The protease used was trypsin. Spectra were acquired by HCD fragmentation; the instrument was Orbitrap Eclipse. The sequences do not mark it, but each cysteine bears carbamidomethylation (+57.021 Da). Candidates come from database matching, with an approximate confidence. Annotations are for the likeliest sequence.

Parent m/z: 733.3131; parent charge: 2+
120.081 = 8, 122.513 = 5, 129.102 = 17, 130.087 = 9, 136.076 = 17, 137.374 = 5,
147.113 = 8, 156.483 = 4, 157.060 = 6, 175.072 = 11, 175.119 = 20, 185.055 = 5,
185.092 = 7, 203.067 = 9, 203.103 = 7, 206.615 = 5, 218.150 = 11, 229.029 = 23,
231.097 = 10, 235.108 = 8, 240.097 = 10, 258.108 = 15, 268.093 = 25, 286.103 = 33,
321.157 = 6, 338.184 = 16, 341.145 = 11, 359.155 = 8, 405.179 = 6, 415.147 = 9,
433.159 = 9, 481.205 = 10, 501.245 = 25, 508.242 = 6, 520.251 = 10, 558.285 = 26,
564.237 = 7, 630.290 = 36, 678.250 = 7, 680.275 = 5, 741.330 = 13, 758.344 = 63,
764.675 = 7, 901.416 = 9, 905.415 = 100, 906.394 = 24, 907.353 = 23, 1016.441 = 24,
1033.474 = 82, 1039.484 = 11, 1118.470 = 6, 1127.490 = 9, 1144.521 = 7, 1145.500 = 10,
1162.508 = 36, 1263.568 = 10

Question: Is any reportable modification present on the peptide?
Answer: No, there is none to report.

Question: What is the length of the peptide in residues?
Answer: Residue count: 11.

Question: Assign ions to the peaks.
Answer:
y1	175.119
y2	338.184
y3	501.245
y4	630.290
y5	758.344
y6	905.415
y7	1033.474
y8	1162.508
y9	1263.568
b2	203.067
b4	433.159
y2-NH3	321.157
y5-NH3	741.330
y7-NH3	1016.441
y7-H2O^2+	508.242
y8-H2O	1144.521
y8-NH3	1145.500
b2-H2O	185.055
b3-H2O	286.103
b4-H2O	415.147
a2	175.072
int(TE-CO)	203.103
int(TE)	231.097
int(EQ-H2O)	240.097
int(EQ)	258.108
int(TEQ-H2O)	341.145
int(TEQ)	359.155
int(EQF)	405.179
imm(F)	120.081
imm(Y)	136.076

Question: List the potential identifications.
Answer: DSTEQFQEYYR 99%

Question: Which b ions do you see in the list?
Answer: b2 and b4.